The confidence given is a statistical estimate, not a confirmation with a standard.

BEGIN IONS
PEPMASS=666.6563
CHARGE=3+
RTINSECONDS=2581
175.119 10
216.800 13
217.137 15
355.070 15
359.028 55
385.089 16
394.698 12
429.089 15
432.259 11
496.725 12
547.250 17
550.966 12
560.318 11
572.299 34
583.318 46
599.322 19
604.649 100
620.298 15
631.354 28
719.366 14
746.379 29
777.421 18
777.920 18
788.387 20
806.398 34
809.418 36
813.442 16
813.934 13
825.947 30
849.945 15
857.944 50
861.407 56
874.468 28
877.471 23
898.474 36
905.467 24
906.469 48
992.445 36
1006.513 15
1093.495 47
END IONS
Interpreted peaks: y1 (175.119), y3 (432.259), y4 (560.318), y5 (631.354), y6 (746.379), y7 (861.407), y8 (992.445), y8^2 (496.725), y9 (1093.495), y9^2 (547.250), b5 (620.298), b6 (719.366), b7 (806.398), b8 (905.467), b9 (1006.513), b7-18 (788.387), b7-18^2 (394.698), a8 (877.471)
Shortlist:
  MGRFQVSVTMDDAQKER | confident
Calculated mass: 1996.9459 Da
Bond coverage: 11 of 16
Protein match: Serine/threonine-protein kinase WNK1 (Wnk1, P83741)
Position in protein: 1852-1868
Taxon: Mus musculus
Neutral mass: 1996.947 Da

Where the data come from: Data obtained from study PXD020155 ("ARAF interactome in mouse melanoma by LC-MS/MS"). Taxon: Mus musculus. Experimental condition: strain: NRAS-mutated mouse melanoma cells; material: cultured melanoma cells; medium: HAM F-12 with 10% fetal bovine serum; extract: anti-ARAF immunoprecipitation, on-bead tryptic digest. The proteins underwent trypsin digestion. MS2 spectra: HCD, acquired on Q Exactive HF-X.